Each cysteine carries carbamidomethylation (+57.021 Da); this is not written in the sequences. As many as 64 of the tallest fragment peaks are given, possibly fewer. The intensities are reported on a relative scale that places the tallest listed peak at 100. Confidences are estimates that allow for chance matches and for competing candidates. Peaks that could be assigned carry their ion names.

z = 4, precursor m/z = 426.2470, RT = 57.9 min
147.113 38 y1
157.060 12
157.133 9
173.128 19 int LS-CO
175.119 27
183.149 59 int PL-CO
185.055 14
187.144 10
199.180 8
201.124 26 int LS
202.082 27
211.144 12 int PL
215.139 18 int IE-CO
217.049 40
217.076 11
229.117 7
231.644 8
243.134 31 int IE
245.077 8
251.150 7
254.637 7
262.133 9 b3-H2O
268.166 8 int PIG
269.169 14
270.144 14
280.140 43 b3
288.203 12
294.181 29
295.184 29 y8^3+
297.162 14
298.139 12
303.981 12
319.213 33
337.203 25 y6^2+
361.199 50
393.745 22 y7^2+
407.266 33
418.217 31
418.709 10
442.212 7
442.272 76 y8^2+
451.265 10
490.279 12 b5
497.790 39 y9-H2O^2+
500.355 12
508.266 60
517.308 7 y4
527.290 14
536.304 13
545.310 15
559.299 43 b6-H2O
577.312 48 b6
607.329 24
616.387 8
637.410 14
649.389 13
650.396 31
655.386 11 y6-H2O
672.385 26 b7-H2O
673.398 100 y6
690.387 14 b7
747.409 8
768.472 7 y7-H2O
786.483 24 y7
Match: AAHPLSIEPIGVRVDK
Probability: 0.99
Runners-up: none in contention
Mods: none
Elemental formula: C76H128N22O22
Theoretical neutral mass: 1700.9574 Da
Precursor error: +0.9 ppm
Explained intensity: 52%
Backbone bonds with an ion: 9 of 15
Species: Bos taurus
Neutral mass: 1700.959 Da
Residues the ladder does not order: A1-H3, P4-L5, G11-V12, R13-D15

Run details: Organism(s): Bos taurus. Sample conditions: material: testes parenchyma. Digestion protease: trypsin. Precursors were fragmented using HCD; instrument: Q Exactive.